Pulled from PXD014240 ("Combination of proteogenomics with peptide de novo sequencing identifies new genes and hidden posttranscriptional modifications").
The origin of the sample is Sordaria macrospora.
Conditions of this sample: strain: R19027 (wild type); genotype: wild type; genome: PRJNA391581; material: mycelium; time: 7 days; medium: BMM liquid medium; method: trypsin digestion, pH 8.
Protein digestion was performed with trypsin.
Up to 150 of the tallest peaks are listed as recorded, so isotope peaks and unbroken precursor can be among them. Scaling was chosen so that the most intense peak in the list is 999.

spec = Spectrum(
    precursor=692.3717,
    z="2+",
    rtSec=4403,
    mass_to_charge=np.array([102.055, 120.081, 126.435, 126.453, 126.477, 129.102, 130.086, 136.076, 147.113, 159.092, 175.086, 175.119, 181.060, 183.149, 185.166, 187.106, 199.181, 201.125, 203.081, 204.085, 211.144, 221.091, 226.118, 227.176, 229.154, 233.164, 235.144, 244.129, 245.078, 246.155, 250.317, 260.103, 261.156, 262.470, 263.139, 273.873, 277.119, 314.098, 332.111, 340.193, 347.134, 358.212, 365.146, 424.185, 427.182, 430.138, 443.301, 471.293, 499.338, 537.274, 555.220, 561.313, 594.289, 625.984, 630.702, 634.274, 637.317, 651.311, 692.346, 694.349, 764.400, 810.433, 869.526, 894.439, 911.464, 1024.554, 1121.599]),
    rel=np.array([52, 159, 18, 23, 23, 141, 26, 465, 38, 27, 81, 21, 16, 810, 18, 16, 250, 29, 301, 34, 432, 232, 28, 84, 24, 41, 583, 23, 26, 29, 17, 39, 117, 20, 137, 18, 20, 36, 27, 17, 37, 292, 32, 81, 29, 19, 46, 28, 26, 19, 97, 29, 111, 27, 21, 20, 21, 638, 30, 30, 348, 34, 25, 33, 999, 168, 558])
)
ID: YVPIFLGGLM[Dioxidation]NK
Probability: 0.90
Close rivals: none in contention
Precursor error: +1.5 ppm | Share of listed intensity explained: 75% | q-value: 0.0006 | From protein: Glutathione S-transferase kappa (SMACR_02362, A0A8S8ZX86) | Observed mass: 1382.729 Da
Marked peaks:
ion	m/z
immonium F	120.081
y1-H2O	129.102
y1-NH3	130.086
immonium Y	136.076
y1	147.113
PI-CO internal	183.149
PI internal	211.144
a2	235.144
y2-NH3	244.129
y2	261.156
b2	263.139
PIF internal	358.212
y3	424.185
y4	537.274
y10 2+	561.313
y5	594.289
y6-NH3	634.274
y6	651.311
y7	764.400
y8-NH3	894.439
y8	911.464
y9	1024.554
y10	1121.599